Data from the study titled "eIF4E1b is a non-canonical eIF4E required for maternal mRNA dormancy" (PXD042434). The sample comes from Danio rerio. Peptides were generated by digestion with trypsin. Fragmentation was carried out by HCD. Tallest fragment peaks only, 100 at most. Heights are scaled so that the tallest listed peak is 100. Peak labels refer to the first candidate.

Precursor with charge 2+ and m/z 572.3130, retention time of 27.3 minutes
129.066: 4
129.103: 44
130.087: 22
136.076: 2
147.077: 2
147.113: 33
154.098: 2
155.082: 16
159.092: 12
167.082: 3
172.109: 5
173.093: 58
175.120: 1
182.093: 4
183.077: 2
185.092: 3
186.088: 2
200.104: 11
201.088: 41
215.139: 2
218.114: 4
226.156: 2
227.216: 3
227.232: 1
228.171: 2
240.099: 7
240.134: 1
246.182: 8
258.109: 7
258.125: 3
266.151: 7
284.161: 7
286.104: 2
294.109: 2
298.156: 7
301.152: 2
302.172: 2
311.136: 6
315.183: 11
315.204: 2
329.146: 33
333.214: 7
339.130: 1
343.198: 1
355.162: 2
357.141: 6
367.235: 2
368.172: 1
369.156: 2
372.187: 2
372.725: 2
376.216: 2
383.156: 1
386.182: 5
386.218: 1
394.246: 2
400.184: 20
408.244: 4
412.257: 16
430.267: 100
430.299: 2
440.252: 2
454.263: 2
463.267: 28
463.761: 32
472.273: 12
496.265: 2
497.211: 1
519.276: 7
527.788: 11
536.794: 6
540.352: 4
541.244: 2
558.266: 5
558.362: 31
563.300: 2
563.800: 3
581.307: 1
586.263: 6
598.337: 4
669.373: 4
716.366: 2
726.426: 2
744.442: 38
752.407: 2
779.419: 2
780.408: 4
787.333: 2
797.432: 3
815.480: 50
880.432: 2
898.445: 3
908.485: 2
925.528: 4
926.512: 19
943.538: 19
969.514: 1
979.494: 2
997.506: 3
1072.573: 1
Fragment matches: y1 +K (147.113), y2 +V (246.182), y3 +S (333.214), y4 +P (430.267), y5 +K (558.362), y6 +W (744.442), y6^2 (372.725), y7 +A (815.480), y7^2 (408.244), y8 +Q (943.538), y8^2 (472.273), y9 +E (1072.573), y9^2 (536.794), b2 +AE (201.088), b3 +Q (329.146), b4 +A (400.184), b5 +W (586.263), b8 +KPS (898.445), b9 +V (997.506), y1-H2O (129.103), y1-NH3 (130.087), y2-H2O (228.171), y3-H2O (315.204), y4-H2O (412.257), y5-H2O (540.352), y6-H2O (726.426), y8-H2O (925.528), y8-NH3 (926.512), y8-H2O^2 (463.267), y8-NH3^2 (463.761), y9-H2O^2 (527.788), b2-H2O (183.077), b3-H2O (311.136), b4-NH3 (383.156), b8-H2O (880.432), b9-H2O (979.494), a2 (173.093), a3 (301.152), a4 (372.187), a5 (558.266), a9 (969.514), p-NH3^2 (563.800), internal-PS-H2O (167.082), internal-QA-CO (172.109), internal-PS (185.092), internal-QA (200.104), internal-KP (226.156), internal-EQ-H2O (240.099), internal-EQ (258.109), internal-AW (258.125), internal-PSV-H2O (266.151), internal-PSV (284.161), internal-WK (315.183), internal-QAW (386.182), internal-AWK (386.218), W immonium (159.092)
Proposed peptide: AEQAWKPSVK
Chance of being right: 99%
Other possibilities: none found
Modified residues: none
Elemental formula: C52H82N14O15
Cleavages seen: 9 of 9
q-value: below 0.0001
Protein's organism: Danio rerio
Observed mass: 1142.611 Da
Stretches of unproven order: none